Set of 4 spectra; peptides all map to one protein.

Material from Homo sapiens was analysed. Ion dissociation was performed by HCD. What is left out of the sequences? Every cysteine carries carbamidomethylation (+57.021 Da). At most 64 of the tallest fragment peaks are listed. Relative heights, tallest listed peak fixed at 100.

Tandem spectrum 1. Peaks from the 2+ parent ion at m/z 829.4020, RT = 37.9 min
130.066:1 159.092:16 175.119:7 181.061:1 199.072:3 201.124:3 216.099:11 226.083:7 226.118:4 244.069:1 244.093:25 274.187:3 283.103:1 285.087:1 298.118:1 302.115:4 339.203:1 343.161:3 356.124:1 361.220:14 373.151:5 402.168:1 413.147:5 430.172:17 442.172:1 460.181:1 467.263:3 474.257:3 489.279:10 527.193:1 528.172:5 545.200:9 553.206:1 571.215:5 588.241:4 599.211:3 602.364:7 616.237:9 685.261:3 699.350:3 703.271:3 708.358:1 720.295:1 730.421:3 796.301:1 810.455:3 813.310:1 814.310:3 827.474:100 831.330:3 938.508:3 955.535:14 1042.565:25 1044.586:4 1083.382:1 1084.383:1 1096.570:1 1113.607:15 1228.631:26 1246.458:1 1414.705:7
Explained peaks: 175.119 y1 +R, 274.187 y2 +V, 361.220 y3 +S, 489.279 y4 +Q, 602.364 y5 +L, 730.421 y6 +Q, 827.474 y7 +P, 955.535 y8 +Q, 1042.565 y9 +S, 1113.607 y10 +A, 1228.631 y11 +D, 1414.705 y12 +W, 244.093 b2 +NE, 430.172 b3 +W, 545.200 b4 +D, 616.237 b5 +A, 703.271 b6 +S, 831.330 b7 +Q, 810.455 y7-NH3, 938.508 y8-NH3, 1096.570 y10-NH3, 699.350 y12-NH3++, 226.083 b2-H2O, 413.147 b3-NH3, 527.193 b4-H2O, 528.172 b4-NH3, 599.211 b5-NH3, 685.261 b6-H2O, 813.310 b7-H2O, 216.099 a2, 588.241 a5, 226.118 internal QP, 302.115 internal WD, 339.203 internal PQL, 373.151 internal WDA, 460.181 internal WDAS, 467.263 internal QPQL, 159.092 Imm-W
Sequences that fit:
1. NEWDASQPQLQSVR (99%)

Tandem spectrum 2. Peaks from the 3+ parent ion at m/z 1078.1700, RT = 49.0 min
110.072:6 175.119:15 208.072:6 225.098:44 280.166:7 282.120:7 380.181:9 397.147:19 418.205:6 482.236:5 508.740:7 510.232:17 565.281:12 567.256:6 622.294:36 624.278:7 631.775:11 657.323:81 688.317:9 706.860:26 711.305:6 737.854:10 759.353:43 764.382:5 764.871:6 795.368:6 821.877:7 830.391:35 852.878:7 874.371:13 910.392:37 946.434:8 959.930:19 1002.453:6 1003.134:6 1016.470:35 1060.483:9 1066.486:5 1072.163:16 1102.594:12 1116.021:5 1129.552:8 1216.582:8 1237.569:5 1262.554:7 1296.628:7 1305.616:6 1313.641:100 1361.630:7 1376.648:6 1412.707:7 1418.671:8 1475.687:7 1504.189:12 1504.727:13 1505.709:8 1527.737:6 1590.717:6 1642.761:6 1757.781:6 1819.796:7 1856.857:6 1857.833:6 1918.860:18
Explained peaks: 175.119 y1 +R, 418.205 y3 +QD, 622.294 y5 +GF, 759.353 y6 +H, 380.181 y6++, 830.391 y7 +A, 1016.470 y8 +W, 508.740 y8++, 1129.552 y9 +L, 1216.582 y10 +S, 1313.641 y11 +P, 657.323 y11++, 1412.707 y12 +V, 706.860 y12++, 1527.737 y13 +D, 1642.761 y14 +D, 821.877 y14++, 1757.781 y15 +D, 1856.857 y16 +V, 1072.163 parent-H2O+++, 110.072 Imm-H
Sequences that fit:
1. ENPAFSGRKM(+15.99)EIVDDDVPSLWAHGFQDR (90%)

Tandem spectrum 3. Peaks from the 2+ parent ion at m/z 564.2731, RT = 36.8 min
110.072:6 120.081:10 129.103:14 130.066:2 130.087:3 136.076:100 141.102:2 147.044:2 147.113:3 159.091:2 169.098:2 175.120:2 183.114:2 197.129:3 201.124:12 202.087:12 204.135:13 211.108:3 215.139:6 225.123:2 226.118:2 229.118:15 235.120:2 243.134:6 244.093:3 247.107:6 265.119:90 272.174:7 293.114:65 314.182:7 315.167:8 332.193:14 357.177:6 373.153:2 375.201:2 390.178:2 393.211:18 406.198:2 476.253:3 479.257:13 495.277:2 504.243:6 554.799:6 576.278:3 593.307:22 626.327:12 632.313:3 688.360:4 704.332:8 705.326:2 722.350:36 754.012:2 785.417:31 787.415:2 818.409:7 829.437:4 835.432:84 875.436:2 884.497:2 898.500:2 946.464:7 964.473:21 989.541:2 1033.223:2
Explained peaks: 147.113 y1 +K, 204.135 y2 +G, 332.193 y3 +Q, 479.257 y4 +F, 593.307 y5 +N, 722.350 y6 +E, 835.432 y7 +L, 964.473 y8 +E, 293.114 b2 +YE, 406.198 b3 +L, 129.103 y1-H2O, 130.087 y1-NH3, 314.182 y3-H2O, 315.167 y3-NH3, 576.278 y5-NH3, 704.332 y6-H2O, 705.326 y6-NH3, 818.409 y7-NH3, 946.464 y8-H2O, 265.119 a2, 215.139 internal EL-CO, 225.123 internal EL-H2O, 243.134 internal EL, 244.093 internal EN, 357.177 internal LEN, 390.178 internal NFQ, 504.243 internal LENF, 120.081 Imm-F, 136.076 Imm-Y
Sequences that fit:
1. YELENFQGK (99%)

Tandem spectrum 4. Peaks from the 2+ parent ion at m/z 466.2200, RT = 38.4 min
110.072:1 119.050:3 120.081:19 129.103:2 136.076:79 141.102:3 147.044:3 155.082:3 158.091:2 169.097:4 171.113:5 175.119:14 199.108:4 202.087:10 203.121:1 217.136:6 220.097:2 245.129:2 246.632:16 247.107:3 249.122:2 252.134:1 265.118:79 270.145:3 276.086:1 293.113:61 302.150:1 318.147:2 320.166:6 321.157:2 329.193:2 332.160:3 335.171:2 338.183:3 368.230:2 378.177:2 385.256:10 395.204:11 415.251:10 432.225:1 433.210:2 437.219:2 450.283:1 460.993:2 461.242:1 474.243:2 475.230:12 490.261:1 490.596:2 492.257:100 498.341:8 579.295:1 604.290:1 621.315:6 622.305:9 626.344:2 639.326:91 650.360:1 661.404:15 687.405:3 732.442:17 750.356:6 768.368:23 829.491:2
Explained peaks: 175.119 y1 +R, 338.183 y2 +Y, 395.204 y3 +G, 492.257 y4 +P, 246.632 y4++, 639.326 y5 +F, 320.166 y5++, 768.368 y6 +E, 293.113 b2 +YE, 158.091 y1-NH3, 321.157 y2-NH3, 378.177 y3-NH3, 474.243 y4-H2O, 475.230 y4-NH3, 622.305 y5-NH3, 750.356 y6-H2O, 265.118 a2, 155.082 internal PG, 245.129 internal FP, 302.150 internal FPG, 318.147 internal PGY, 120.081 Imm-F, 136.076 Imm-Y
Sequences that fit:
1. YEFPGYR (99%)

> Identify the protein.
Beta-crystallin B3 (CRYBB3, P26998).

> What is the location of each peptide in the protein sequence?
YELENFQGK (29-37), ENPAFSGRKMEIVDDDVPSLWAHGFQDR (120-147), YEFPGYR (161-167), NEWDASQPQLQSVR (182-195).

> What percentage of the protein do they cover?
They account for 58 of the protein's 211 residues (27%).